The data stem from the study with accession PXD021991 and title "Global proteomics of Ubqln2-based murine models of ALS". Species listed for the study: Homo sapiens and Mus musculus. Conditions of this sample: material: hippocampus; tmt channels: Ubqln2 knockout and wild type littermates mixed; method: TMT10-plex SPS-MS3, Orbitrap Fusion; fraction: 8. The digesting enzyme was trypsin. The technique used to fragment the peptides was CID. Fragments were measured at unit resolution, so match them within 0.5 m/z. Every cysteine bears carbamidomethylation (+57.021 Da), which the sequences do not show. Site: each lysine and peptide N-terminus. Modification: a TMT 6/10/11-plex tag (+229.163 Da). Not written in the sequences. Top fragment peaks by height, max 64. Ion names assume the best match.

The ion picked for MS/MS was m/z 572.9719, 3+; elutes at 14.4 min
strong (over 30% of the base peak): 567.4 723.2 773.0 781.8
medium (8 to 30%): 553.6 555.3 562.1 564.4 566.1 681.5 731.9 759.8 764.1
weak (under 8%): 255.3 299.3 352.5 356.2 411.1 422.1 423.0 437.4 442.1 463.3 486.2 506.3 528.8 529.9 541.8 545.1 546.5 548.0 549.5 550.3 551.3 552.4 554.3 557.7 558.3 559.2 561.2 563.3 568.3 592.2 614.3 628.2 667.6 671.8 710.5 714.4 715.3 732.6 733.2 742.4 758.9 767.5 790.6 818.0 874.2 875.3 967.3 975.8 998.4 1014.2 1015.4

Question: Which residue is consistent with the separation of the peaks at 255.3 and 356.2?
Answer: Subtraction gives 100.9, which matches the residue mass of threonine (T) (101.0).

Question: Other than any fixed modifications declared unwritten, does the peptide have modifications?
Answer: The answer is no.

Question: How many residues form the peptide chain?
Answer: Length: 13 residues.

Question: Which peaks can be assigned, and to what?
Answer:
  255.3 y2 +VH
  356.2 y3 +T
  566.1 y5 +PI
  552.4 y10^2
  486.2 b2 +QQ
  614.3 b3 +Q
  742.4 b4 +Q
  681.5 b10^2
  731.9 b11^2 +T
  781.8 b12^2 +V
  723.2 b11-H2O^2

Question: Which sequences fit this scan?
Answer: QQQQTGNHPITVH
Reliability: 99%
Close rivals: none in contention

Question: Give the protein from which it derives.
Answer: Receptor-type tyrosine-protein phosphatase epsilon (PTPRE, P23469, Homo sapiens), residues 617 to 629; number of other genes with the same peptide: 1.

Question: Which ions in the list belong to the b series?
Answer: b2, b3, b4, b10, b11 and b12.